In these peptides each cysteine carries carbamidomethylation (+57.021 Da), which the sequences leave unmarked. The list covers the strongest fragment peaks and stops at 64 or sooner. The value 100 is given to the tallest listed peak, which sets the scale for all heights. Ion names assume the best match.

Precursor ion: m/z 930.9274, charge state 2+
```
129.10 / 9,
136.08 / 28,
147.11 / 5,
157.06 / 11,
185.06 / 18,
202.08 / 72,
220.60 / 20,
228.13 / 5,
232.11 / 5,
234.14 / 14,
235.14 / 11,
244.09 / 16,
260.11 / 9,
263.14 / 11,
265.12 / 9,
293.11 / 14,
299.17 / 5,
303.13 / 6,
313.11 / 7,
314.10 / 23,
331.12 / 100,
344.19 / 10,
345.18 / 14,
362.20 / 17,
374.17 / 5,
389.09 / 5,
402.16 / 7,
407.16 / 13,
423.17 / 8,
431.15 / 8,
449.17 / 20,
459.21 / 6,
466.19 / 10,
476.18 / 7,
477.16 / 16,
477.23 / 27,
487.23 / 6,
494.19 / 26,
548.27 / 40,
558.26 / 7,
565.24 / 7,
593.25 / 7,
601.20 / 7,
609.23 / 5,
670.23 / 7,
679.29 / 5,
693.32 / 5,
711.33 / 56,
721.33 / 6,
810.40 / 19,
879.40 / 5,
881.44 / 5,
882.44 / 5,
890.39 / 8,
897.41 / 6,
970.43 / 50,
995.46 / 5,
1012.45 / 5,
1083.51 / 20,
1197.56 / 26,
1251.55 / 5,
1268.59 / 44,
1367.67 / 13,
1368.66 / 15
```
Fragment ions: y1-H2O = 129.10, Y immonium = 136.08, y1 = 147.11, b2-NH3 = 185.06, b2 = 202.08, internal-NI = 228.13, internal-CV-CO = 232.11, y2 = 234.14, internal-YV-CO = 235.14, internal-NE = 244.09, internal-CV = 260.11, internal-YV = 263.14, internal-EY-CO = 265.12, internal-EY = 293.11, internal-ANI = 299.17, a3 = 303.13, b3-H2O = 313.11, b3-NH3 = 314.10, b3 = 331.12, y3-H2O = 344.19, y3-NH3 = 345.18, y3 = 362.20, internal-ADQS = 402.16, internal-NEY = 407.16, internal-CVY = 423.17, a4 = 466.19, b4-H2O = 476.18, b4-NH3 = 477.16, y4 = 477.23, internal-NICV = 487.23, b4 = 494.19, y5 = 548.27, b5 = 593.25, y6-H2O = 693.32, y6 = 711.33, y7 = 810.40, y8 = 970.43, y9 = 1083.51, y10 = 1197.56, y11 = 1268.59, y12 = 1367.67, y12+i = 1368.66
First choice: SNEYVANICVYADQSK - very high, 99%
Modifications: only the fixed ones; Formula: C79H121N21O29S; Monoisotopic mass: 1859.8360 Da; Intensity explained: 83%; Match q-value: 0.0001; Source protein: Long-chain-fatty-acid--CoA ligase 1 (FAA1, P30624); Residues: 577-592; Order not shown by the fragments: S1-N2

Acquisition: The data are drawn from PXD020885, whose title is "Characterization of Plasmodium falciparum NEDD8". The sample derives from Saccharomyces cerevisiae. The study asks whether Plasmodium falciparum NEDD8 is a functional NEDD8 that conjugates to cullins. HA-tagged PfNEDD8 or yeast Rub1 was expressed in a Saccharomyces cerevisiae rub1 deletion strain, and anti-HA immunoprecipitates were analysed by mass spectrometry in three independent experiments. Immunoprecipitates from the wild type strain served as the negative control. Conditions of this sample: strain: BY4741; material: anti-HA immunoprecipitate of cell lysate; genotype: rub1 deletion expressing HA-tagged yeast Rub1; treatment: anti-HA immunoprecipitation; medium: YPD; extract: in-gel tryptic digest. Peptides were produced with trypsin as the protease. Mass spectrometer Q Exactive HF, fragmentation HCD.